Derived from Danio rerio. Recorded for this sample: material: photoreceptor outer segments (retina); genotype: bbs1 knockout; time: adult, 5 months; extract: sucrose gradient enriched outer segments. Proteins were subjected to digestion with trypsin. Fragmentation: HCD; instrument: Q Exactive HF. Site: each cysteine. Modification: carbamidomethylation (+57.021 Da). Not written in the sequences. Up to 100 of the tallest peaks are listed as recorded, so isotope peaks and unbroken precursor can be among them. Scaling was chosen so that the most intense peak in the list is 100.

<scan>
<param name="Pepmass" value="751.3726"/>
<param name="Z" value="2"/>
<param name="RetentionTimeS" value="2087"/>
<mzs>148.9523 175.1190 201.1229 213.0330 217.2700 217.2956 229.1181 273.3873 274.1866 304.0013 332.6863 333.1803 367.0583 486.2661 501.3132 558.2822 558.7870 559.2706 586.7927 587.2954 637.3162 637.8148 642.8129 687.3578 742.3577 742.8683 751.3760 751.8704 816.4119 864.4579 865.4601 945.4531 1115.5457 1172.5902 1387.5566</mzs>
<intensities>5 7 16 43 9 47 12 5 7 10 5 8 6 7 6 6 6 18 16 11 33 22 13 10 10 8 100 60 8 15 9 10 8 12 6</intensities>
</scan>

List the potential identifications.
#1 DLTGGLEEKPEGEK | high

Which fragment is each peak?
751.3760 -> parent 2+ | 637.3162 -> y12 2+ | 637.8148 -> y12 2+ isotope | 559.2706 -> y5 | 201.1229 -> a2 | 586.7927 -> y11 2+ | 1172.5902 -> y11 | 229.1181 -> b2 | 587.2954 -> y11 2+ isotope | 742.3577 -> parent-H2O 2+ | 687.3578 -> y6 | 945.4531 -> y8 | 816.4119 -> y7 | 1115.5457 -> y10 | 333.1803 -> y3 | 558.2822 -> y10 2+ | 558.7870 -> y10 2+ isotope

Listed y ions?
y3, y5, y6, y7, y8, y10, y11 and y12.

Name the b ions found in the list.
b2.

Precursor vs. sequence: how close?
The calculated value is m/z 751.3727, and the resulting error is -0.1 ppm.

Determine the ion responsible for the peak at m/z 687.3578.
It is y6 at m/z 687.3578: the last 6 residues (KPEGEK), charge 1+.